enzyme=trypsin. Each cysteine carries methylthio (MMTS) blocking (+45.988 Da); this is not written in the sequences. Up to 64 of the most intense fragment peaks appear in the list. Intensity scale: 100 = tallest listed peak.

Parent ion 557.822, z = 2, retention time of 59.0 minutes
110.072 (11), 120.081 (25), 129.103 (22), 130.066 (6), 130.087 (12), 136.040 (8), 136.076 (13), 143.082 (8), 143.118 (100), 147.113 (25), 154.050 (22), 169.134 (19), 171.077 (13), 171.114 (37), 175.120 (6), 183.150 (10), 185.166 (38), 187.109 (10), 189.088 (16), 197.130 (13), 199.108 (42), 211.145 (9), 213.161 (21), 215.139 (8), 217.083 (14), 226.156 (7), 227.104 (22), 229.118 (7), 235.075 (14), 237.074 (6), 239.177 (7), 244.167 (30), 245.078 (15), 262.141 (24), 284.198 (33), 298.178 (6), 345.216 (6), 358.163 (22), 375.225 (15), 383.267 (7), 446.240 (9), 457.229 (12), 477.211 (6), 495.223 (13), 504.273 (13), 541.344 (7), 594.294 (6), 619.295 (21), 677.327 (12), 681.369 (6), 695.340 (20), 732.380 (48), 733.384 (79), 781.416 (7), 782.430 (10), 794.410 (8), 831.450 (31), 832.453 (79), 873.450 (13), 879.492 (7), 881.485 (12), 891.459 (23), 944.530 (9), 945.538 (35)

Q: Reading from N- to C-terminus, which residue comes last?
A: Lysine, K.

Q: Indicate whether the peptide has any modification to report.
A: The answer is no.

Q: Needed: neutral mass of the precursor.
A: 1113.629 Da, from (m/z − 1.00728) × 2.

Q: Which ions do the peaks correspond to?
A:
ion	m/z
y1	147.113
y2	262.141
y3	375.225
y4	504.273
y5	619.295
y6	732.380
y7	831.450
y8	944.530
b2	171.114
b3	284.198
b4	383.267
y1-H2O	129.103
y1-NH3	130.087
a2	143.118
int LDE	358.163
int VLDE	457.229

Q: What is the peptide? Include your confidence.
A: {"GIIVLDEIDK": "near certain"}